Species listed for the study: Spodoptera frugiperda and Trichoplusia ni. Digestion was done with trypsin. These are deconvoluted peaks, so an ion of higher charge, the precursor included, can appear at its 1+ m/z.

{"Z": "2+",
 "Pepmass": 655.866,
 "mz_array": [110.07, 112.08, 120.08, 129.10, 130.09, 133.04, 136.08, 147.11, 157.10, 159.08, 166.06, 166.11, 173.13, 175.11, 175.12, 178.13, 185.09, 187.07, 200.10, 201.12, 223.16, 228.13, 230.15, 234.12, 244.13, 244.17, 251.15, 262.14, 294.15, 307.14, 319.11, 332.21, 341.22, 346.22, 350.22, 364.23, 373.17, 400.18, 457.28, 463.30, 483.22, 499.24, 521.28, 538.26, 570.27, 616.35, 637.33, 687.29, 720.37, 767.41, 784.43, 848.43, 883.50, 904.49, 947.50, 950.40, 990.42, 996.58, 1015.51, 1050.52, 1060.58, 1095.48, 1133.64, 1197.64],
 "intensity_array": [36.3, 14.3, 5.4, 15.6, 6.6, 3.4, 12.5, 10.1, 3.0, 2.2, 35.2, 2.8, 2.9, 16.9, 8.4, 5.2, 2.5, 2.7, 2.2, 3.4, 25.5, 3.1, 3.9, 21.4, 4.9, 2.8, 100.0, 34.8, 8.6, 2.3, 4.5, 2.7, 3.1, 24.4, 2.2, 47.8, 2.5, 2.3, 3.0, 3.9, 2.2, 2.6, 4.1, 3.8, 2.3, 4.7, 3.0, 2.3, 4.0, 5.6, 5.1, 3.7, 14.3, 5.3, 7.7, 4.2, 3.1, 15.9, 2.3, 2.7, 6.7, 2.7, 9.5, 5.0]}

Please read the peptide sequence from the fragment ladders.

Since the precursor at m/z 655.866 has charge 2+, its neutral mass is 1309.717 Da.

y-ion ladder, read starting at the C-terminus, from H2O plus a proton (19.018):
y1 147.11: +128.09 = K
y2 294.15: +147.04 = M(+15.99)
y4 521.28: +227.13 = a mass that would fit A + R, or L/I + N, or Q + V
y6 720.37: +199.09 = a mass that would fit A + Q
y7 848.43: +128.06 = Q
y8 947.50: +99.07 = V
y9 1060.58: +113.08 = L/I
y10 1197.64: +137.06 = H
Taking the last y ion from MH+ leaves 113.08 = L/I

With a proton (1.007) as the starting point, the b ladder from the N-terminus reads:
b2 251.15: +250.14 = a mass that would fit H + L/I
b3 364.23: +113.08 = L/I
b4 463.30: +99.07 = V
b ion 904.49: +441.19 = a stretch of undetermined residues
The gap from the last b ion to the whole peptide (MH+, less water) is 388.22, which corresponds to a stretch of undetermined residues

Given the precursor mass, the b ion at 904.49 and the y ion at 521.28 break bonds that are 114.04 apart: N
Given the precursor mass, the b ion at 904.49 and the y ion at 294.15 break bonds that are 113.09 apart: L/I

Result: LHLVQ<199.09>NLM[Oxidation]K, incomplete where a mass is shown. Each L may be isoleucine.

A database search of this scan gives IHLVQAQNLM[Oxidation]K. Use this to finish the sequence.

199.09 Da is AQ, whose residues add up to 199.096.
Whole peptide: calculated 1309.718 Da, measured 1309.717.

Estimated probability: 99%
Peak assignments: 110.07 = Imm-H, 129.10 = y1-H2O, 130.09 = y1-NH3, 147.11 = y1, 200.10 = int. QA, 223.16 = a2, 228.13 = int. VQ, 230.15 = y2-CH4SO, 251.15 = b2, 294.15 = y2, 341.22 = int. LVQ, 346.22 = b3-H2O, 350.22 = int. HLV, 364.23 = b3, 457.28 = y4-CH4SO, 463.30 = b4, 521.28 = y4, 720.37 = y6, 784.43 = y7-CH4SO, 848.43 = y7, 883.50 = y8-CH4SO, 904.49 = b8, 947.50 = y8, 996.58 = y9-CH4SO, 1060.58 = y9, 1133.64 = y10-CH4SO, 1197.64 = y10